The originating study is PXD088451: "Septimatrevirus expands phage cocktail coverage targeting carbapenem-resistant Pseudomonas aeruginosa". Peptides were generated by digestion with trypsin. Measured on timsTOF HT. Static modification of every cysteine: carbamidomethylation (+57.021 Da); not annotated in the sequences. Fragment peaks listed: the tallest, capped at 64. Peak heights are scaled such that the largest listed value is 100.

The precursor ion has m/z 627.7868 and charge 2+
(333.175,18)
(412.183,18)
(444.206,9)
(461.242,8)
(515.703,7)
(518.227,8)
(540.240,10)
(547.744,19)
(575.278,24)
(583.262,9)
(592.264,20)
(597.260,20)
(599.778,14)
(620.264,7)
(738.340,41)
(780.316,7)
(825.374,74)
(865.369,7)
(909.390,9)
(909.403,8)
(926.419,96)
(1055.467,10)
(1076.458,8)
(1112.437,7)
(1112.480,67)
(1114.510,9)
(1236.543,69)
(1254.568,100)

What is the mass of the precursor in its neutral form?
A neutral mass of 1253.559 Da follows from (m/z − 1.00728) × 2.

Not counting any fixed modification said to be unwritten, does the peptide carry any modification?
No.

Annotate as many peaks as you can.
333.175	y3 +EGK
461.242	y4 +Q
575.278	y5 +N
738.340	y6 +Y
825.374	y7 +S
926.419	y8 +T
1055.467	y9 +E
1112.480	y10 +G
592.264	y11++ +A
444.206	y4-NH3
909.390	y8-NH3
547.744	y10-H2O++
583.262	y11-H2O++
412.183	b5-H2O

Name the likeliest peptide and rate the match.
AAGETSYNQEGK
Probability correct: 99%

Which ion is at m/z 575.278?
That's y5 at m/z 575.278, in other words the last 5 residues (NQEGK), charge 1+.

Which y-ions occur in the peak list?
y3, y4, y5, y6, y7, y8, y9, y10 and y11.

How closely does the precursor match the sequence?
The calculated m/z comes out at 627.7835, for an error of +5.3 ppm.

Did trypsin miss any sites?
No missed cleavages.